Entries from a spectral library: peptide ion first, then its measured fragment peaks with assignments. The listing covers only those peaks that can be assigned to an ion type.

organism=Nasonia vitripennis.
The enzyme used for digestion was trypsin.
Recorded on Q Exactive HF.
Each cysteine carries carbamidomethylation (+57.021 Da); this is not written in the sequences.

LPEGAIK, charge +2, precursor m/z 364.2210
{70.066, 25} [imm. P]
{84.045, 4} [imm. E-H2O]
{84.081, 26} [imm. K-NH3]
{86.097, 100} [imm. L/I]
{102.055, 4} [imm. E]
{129.102, 76} [y1-H2O]
{130.086, 16} [y1-NH3]
{147.112, 30} [y1]
{183.148, 5} [a2]
{260.196, 10} [y2]
{307.678, 56} [y6²⁺]
{355.158, 8} [internal PEGA]
{388.254, 7} [y4]
{440.247, 3} [a5]
{468.244, 5} [b5]
{517.297, 9} [y5]
{614.348, 15} [y6]
Reliability: confident, 99%

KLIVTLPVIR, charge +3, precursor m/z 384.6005
{84.081, 26} [imm. K-NH3]
{86.097, 100} [imm. L/I]
{158.091, 4} [y1-NH3]
{169.133, 7} [b3-H2O²⁺]
{175.118, 17} [y1]
{197.128, 5} [internal PV]
{242.665, 26} [y4²⁺]
{271.175, 4} [y2-NH3]
{288.202, 13} [y2]
{387.267, 13} [y3]
{454.340, 4} [b4]
{484.324, 45} [y4]
{537.372, 13} [b5-H2O]
{555.382, 11} [b5]
Reliability: confident, 99%

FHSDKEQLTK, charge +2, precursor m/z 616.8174
{101.107, 2} [imm. K]
{110.071, 29} [imm. H]
{120.081, 3} [imm. F]
{129.102, 36} [y1-H2O]
{130.087, 11} [y1-NH3]
{147.112, 21} [y1]
{230.149, 4} [y2-H2O]
{248.160, 25} [y2]
{257.139, 21} [a2]
{285.134, 100} [b2]
{361.247, 3} [y3]
{372.169, 7} [b3]
{487.195, 3} [b4]
{489.305, 6} [y4]
{493.243, 2} [b8²⁺]
{534.278, 15} [y9-H2O²⁺]
{543.282, 43} [y9²⁺]
{607.812, 31} [parent-H2O²⁺]
{746.434, 11} [y6]
{861.473, 13} [y7]
{872.394, 2} [b7]
{930.495, 7} [y8-H2O]
{948.498, 72} [y8]
{967.467, 3} [b8-H2O]
{985.478, 7} [b8]
Reliability: confident, 99%

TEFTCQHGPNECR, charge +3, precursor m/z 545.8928
{120.081, 20} [imm. F]
{133.043, 3} [imm. C(cam)]
{158.093, 5} [y1-NH3]
{175.119, 9} [y1]
{203.102, 100} [a2]
{221.128, 7} [internal FT-CO]
{231.096, 55} [b2]
{249.124, 7} [internal FT]
{262.085, 3} [internal TC]
{289.097, 6} [internal CQ]
{335.149, 16} [y2]
{390.146, 3} [internal TCQ]
{435.190, 14} [y7²⁺]
{490.708, 8} [y8-NH3²⁺]
{499.213, 3} [y8²⁺]
{570.730, 3} [y9-NH3²⁺]
{579.231, 20} [y9²⁺]
{629.755, 33} [y10²⁺]
{675.283, 25} [y5]
{694.284, 13} [y11-H2O²⁺]
{694.780, 17} [y11-NH3²⁺]
{703.287, 69} [y11²⁺]
{715.291, 3} [y6-NH3]
{732.306, 79} [y6]
{758.803, 6} [y12-H2O²⁺]
{767.818, 8} [y12²⁺]
{869.365, 32} [y7]
{904.362, 3} [b7]
{997.429, 6} [y8]
{1157.471, 3} [y9]
Reliability: confident, 99%

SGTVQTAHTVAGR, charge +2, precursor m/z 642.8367
{101.071, 2} [imm. Q]
{110.072, 3} [imm. H]
{173.128, 10} [internal TV-CO]
{175.118, 14} [y1]
{201.123, 3} [internal TV]
{218.114, 7} [a3]
{228.098, 34} [b3-H2O]
{228.135, 9} [internal VQ]
{230.114, 4} [internal QT]
{232.139, 13} [y2]
{246.108, 64} [b3]
{301.151, 3} [internal QTA]
{303.177, 25} [y3]
{311.171, 3} [internal TVQ-H2O]
{317.181, 10} [a4]
{327.165, 32} [b4-H2O]
{329.181, 4} [internal TVQ]
{345.175, 18} [b4]
{402.247, 16} [y4]
{406.722, 4} [y8²⁺]
{455.225, 9} [b5-H2O]
{461.746, 13} [y9-H2O²⁺]
{462.241, 18} [y9-NH3²⁺]
{470.752, 15} [y9²⁺]
{473.235, 6} [b5]
{503.293, 40} [y5]
{511.281, 3} [y10-H2O²⁺]
{520.285, 29} [y10²⁺]
{561.802, 8} [y11-H2O²⁺]
{570.810, 14} [y11²⁺]
{574.286, 3} [b6]
{599.321, 7} [y12²⁺]
{622.340, 3} [y6-H2O]
{627.310, 4} [b7-H2O]
{633.829, 45} [parent-H2O²⁺]
{640.352, 72} [y6]
{711.388, 61} [y7]
{754.385, 3} [a8]
{782.379, 10} [b8]
{794.421, 3} [y8-H2O]
{812.436, 100} [y8]
{883.429, 7} [b9]
{922.485, 12} [y9-H2O]
{923.467, 18} [y9-NH3]
{940.494, 97} [y9]
{982.486, 3} [b10]
{1039.560, 14} [y10]
{1053.531, 3} [b11]
Reliability: confident, 99%